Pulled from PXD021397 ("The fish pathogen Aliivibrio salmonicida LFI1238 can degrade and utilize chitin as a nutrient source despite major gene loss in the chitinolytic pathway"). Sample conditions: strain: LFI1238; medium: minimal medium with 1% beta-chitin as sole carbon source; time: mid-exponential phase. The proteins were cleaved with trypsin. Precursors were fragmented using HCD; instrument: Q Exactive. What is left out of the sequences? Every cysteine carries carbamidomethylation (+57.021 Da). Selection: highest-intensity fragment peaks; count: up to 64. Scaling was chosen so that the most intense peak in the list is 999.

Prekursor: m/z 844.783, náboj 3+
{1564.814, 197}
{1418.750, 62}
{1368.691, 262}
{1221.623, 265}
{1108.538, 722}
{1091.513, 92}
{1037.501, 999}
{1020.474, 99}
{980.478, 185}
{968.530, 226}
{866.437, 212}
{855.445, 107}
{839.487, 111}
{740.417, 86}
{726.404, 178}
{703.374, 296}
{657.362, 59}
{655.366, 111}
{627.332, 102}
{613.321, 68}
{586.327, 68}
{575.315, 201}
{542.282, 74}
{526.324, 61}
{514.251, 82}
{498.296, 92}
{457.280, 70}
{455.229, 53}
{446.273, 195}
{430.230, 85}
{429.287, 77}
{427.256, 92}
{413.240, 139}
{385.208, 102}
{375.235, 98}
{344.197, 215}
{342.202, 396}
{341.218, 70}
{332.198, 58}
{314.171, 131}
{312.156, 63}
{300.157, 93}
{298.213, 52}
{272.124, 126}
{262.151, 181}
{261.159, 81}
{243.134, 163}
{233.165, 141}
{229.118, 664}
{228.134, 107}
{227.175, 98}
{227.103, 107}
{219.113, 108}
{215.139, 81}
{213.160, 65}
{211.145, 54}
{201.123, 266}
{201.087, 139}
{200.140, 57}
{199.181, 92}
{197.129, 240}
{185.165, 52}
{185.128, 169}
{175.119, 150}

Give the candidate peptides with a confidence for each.
VEILAEALEPVFIAGNYQEALSR (near certain)

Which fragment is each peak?
| m/z | ion |
|---|---|
| 175.119 | y1 |
| 185.128 | int LA |
| 197.129 | int PV |
| 199.181 | int IL-CO |
| 201.087 | int AE |
| 201.123 | a2 |
| 215.139 | int EI-CO |
| 227.103 | int EP |
| 227.175 | int IL |
| 229.118 | b2 |
| 233.165 | int FI-CO |
| 243.134 | int EI |
| 261.159 | int FI |
| 262.151 | y2 |
| 272.124 | int AEA |
| 298.213 | int ILA |
| 314.171 | int LAE |
| 332.198 | int FIA |
| 342.202 | b3 |
| 344.197 | int PVF |
| 375.235 | y3 |
| 385.208 | int LAEA |
| 427.256 | int EILA |
| 446.273 | y4 |
| 457.280 | int PVFI |
| 526.324 | b5 |
| 575.315 | y5 |
| 655.366 | b6 |
| 703.374 | y6 |
| 726.404 | b7 |
| 839.487 | b8 |
| 866.437 | y7 |
| 968.530 | b9 |
| 980.478 | y8 |
| 1020.474 | y9-NH3 |
| 1037.501 | y9 |
| 1091.513 | y10-NH3 |
| 1108.538 | y10 |
| 1221.623 | y11 |
| 1368.691 | y12 |
| 1564.814 | y14 |

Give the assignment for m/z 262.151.
At m/z 262.151: y2, corresponding to the last 2 residues (SR), charge 1+.

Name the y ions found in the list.
y1, y2, y3, y4, y5, y6, y7, y8, y9, y10, y11, y12 and y14.

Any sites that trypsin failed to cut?
Missed sites: 0.

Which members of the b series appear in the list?
b2, b3, b5, b6, b7, b8 and b9.